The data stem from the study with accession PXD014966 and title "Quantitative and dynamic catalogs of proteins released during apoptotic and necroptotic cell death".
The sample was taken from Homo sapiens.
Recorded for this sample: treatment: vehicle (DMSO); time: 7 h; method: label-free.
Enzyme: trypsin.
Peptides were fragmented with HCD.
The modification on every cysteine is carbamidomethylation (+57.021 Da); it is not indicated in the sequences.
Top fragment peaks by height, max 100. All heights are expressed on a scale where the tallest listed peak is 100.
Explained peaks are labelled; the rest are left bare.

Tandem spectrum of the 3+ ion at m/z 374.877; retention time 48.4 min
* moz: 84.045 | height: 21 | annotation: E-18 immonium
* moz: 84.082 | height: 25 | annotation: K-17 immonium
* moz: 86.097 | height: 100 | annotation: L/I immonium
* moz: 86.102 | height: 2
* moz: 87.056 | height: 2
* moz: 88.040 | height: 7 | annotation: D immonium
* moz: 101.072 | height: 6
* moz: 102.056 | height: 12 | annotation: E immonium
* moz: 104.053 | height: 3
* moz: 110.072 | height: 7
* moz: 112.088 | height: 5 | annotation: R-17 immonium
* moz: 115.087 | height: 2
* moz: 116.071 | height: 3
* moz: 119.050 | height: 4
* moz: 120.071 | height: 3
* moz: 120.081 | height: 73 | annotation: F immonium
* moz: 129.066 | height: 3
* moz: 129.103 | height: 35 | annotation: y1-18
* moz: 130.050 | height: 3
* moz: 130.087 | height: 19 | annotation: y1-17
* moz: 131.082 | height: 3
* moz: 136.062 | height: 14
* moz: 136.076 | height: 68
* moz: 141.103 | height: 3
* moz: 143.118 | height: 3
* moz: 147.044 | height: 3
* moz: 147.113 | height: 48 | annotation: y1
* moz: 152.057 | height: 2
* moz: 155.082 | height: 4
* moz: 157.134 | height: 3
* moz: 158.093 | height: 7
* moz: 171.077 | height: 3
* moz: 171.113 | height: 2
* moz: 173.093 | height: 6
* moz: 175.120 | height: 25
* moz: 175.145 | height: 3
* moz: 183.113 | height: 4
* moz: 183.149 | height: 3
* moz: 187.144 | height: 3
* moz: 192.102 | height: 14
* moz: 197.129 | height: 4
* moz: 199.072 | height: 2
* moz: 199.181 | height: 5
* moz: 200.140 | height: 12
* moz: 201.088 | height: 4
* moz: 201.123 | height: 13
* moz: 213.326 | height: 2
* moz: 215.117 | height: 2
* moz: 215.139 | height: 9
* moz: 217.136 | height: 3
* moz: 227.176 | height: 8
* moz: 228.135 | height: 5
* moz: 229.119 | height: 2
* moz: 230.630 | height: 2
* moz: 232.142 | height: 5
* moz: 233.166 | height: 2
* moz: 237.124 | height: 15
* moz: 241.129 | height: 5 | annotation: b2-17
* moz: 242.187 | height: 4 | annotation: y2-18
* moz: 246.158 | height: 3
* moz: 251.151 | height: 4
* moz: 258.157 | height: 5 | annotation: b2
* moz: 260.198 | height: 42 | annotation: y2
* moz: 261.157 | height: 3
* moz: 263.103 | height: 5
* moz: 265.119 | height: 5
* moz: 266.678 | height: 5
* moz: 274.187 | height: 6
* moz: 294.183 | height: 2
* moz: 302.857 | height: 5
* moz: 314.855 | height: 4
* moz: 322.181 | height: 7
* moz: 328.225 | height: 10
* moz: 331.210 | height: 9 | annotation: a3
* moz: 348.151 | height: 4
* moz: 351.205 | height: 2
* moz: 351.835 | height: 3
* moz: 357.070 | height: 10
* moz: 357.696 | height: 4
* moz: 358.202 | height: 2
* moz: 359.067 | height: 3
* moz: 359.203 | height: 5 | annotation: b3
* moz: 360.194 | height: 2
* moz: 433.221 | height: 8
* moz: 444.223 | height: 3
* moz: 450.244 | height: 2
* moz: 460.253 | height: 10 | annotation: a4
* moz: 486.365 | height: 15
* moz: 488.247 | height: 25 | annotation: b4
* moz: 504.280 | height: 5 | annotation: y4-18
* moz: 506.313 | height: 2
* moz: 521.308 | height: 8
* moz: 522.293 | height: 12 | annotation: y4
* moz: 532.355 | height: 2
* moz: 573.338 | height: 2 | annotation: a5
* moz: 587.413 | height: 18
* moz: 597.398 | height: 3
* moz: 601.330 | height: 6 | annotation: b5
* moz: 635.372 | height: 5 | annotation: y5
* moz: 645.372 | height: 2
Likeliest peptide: TRTELFDLK
Chance of being right: 0.99
Mods: none; Elemental formula: C50H83N13O16; Theoretical neutral mass: 1121.6081 Da; Explained intensity: 51%; Source protein: Homeobox protein cut-like 1 (CUX1, P39880); Position in protein: 207-215; Organism: Homo sapiens; Precursor neutral mass: 1121.609 Da